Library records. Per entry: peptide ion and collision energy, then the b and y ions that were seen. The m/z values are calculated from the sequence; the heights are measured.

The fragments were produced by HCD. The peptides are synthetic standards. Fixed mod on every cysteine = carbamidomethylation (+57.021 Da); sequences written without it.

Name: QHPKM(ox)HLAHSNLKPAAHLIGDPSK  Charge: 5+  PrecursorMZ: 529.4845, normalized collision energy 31
147.113	16	y1
234.145	13	y2
266.125	10	b2
331.198	100	y3
369.205	3	y11^3
433.740	3	y8^2
503.246	21	y5
553.304	32	y11^2
562.309	4	y16^3
585.988	6	y17^3
616.330	24	y6
617.351	10	y12^2
623.683	6	y18^3
639.000	4	b17^3
649.315	4	b11^2
669.369	7	y19^3
729.414	12	y7
774.431	3	y15^2
1105.600	2	y11

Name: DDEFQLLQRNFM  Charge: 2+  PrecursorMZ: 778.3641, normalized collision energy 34
150.058	8	y1
231.061	65	b2
297.127	14	y2
360.104	100	b3
411.170	1	y3
507.172	28	b4
567.271	47	y4
573.283	2	b9^2
630.304	1	b10^2
635.231	15	b5
695.329	64	y5
703.839	4	b11^2
748.315	16	b6
808.413	83	y6
861.399	3	b7
921.497	73	y7
1049.556	44	y8
1145.559	8	b9
1196.625	15	y9
1259.601	13	b10
1325.667	1	y10
1406.670	1	b11

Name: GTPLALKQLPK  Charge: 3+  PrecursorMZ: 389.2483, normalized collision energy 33
147.113	72	y1
159.076	55	b2
244.166	100	y2
307.205	4	y5^2
357.250	21	y3
363.747	9	y6^2
399.266	24	y7^2
455.808	29	y8^2
485.308	17	y4
504.334	34	y9^2
553.334	3	b6
613.403	26	y5
726.487	19	y6
797.524	60	y7
910.608	19	y8

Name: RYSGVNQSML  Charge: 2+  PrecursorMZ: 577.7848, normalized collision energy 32
132.102	25	y1
263.142	20	y2
282.150	9	b5^2
339.172	12	b6^2
403.201	10	b7^2
446.717	8	b8^2
464.225	32	b4
563.294	66	b5
677.337	63	b6
805.395	42	b7
892.427	100	b8
1023.468	24	b9

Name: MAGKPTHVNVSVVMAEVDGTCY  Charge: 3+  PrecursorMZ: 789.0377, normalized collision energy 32
182.081	20	y1
203.085	15	b2
260.106	3	b3
342.112	100	y2
362.184	2	b7^2
388.201	4	b4
411.718	4	b8^2
443.159	6	y3
468.740	15	b9^2
518.274	17	b10^2
561.790	34	b11^2
611.324	46	b12^2
615.208	4	y5
660.858	83	b13^2
714.276	3	y6
723.361	5	b7
726.379	40	b14^2
761.897	44	b15^2
822.429	9	b8
826.418	37	b16^2
875.953	4	b17^2
890.406	2	y16^2
936.472	5	b9
989.456	2	y18^2
1035.540	10	b10
1122.572	6	b11
1221.641	12	b12
1320.709	15	b13
1451.750	5	b14
1522.787	3	b15
1651.829	2	b16